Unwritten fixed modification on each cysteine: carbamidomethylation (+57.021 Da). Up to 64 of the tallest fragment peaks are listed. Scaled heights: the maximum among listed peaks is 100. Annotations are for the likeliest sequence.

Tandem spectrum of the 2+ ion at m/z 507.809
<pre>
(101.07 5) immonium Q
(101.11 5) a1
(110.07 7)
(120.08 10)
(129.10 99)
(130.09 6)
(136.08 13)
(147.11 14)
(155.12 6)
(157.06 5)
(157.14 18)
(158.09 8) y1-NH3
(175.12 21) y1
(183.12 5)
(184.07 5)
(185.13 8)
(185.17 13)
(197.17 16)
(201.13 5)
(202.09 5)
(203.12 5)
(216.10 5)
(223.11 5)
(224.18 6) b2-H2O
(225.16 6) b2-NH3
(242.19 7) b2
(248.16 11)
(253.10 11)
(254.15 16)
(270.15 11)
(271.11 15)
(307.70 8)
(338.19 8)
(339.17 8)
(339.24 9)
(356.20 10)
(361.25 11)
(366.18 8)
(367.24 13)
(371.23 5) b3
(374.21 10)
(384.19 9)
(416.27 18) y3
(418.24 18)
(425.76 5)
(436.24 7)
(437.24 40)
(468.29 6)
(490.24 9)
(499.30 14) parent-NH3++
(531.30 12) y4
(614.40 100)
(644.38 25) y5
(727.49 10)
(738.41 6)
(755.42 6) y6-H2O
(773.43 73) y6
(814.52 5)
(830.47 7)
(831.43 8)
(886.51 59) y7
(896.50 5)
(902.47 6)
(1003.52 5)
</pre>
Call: KLELDQLR
Reliability: 0.99
Mods: none
Matched intensity: 30%
Backbone bonds with an ion: 6 of 7
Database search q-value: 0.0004
Residues whose order the peaks leave open: Q6-L7
Probable co-eluting peptide: GGSSLPGVITK, charge 2, m/z 508.30; its peaks: 147.11 y1; 202.09 b3; 248.16 y2; 361.25 y3; 614.40 y6; 727.49 y7

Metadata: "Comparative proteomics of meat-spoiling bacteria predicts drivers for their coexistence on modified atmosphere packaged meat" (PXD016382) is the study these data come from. The peptides result from digestion with trypsin. For these measurements the instrument was Q Exactive HF-X and fragmentation was done by HCD.